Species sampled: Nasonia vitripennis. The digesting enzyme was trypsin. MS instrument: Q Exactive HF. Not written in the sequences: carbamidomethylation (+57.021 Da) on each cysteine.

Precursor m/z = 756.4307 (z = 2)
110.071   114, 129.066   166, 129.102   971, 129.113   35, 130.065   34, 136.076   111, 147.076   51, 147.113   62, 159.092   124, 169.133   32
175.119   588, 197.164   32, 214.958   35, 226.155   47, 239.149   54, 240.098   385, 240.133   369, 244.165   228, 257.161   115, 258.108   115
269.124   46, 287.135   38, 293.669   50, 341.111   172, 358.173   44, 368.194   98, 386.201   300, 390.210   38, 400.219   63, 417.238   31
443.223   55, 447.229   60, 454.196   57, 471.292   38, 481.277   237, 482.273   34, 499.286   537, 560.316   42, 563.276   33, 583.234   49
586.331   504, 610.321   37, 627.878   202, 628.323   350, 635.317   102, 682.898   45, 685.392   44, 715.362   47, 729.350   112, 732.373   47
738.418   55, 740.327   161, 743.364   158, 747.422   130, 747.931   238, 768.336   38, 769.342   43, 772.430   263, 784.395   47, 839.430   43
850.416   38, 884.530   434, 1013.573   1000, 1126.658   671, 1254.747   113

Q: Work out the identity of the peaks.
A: {"y(1)": 175.119, "y(4)": 447.229, "y(5)": 560.316, "y(8)": 884.530, "y(9)": 1013.573, "y(10)": 1126.658, "y(11)": 1254.747, "y(11)++": 627.878, "b(2)": 258.108, "b(3)": 386.201, "b(4)": 499.286, "b(5)": 628.323, "y(12)-H2O++": 682.898, "b(2)-H2O": 240.098, "b(3)-H2O": 368.194, "b(4)-H2O": 481.277, "b(5)-H2O": 610.321, "b(6)-H2O": 738.418, "a(4)": 471.292, "precursor-H2O++": 747.422, "int(KP)": 226.155, "int(QK)": 257.161, "imm. R": 129.113}

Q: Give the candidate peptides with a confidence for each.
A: {"(+42.01)-SQKIEKPVLSGQR": 0.99}

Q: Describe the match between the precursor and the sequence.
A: The error is +0.1 ppm, given a calculated m/z of 756.4306.

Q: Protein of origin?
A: W2 domain-containing protein (100115368, A0A7M7LUF7), residues 2 to 14.

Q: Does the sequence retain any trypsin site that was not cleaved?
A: 1, C-terminal to K3.